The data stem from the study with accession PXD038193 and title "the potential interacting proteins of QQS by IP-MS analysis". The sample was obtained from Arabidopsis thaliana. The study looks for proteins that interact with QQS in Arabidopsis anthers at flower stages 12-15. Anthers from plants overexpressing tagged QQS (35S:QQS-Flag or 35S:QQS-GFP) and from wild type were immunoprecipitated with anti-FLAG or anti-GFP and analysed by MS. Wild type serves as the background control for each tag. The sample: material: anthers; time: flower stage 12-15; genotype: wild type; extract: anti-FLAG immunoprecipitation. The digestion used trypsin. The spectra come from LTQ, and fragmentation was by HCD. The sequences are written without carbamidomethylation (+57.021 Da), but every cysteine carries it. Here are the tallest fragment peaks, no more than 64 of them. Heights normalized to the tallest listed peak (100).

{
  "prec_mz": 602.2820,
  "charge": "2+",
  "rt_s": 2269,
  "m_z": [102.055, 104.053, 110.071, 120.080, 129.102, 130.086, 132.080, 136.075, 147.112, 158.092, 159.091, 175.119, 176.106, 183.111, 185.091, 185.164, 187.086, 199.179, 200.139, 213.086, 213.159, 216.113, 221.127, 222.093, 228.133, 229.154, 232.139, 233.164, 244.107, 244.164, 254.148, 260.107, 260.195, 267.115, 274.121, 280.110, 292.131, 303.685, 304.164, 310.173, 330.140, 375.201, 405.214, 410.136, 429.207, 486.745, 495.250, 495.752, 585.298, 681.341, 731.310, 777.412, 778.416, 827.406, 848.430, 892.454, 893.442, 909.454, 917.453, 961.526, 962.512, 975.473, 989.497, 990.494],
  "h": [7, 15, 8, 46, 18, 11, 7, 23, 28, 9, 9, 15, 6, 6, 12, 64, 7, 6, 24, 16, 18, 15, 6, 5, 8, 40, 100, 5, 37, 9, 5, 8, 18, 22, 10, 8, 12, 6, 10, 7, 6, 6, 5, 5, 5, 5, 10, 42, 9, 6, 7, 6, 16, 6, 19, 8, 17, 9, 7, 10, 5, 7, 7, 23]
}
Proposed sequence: MYDLIEEYK
Est. probability: 0.90
Modifications: none
Elemental formula: C55H82N10O18S
Calculated monoisotopic mass: 1202.5529 Da
Intensity explained: 16%
Precursor neutral mass: 1202.549 Da
Fragment annotation: imm E 102.06; imm M 104.05; y1-H2O 129.10; y1-NH3 130.09; imm Y 136.08; y1 147.11; a2 267.12; y2 310.17; b3 410.14; y5 681.34; y7 909.45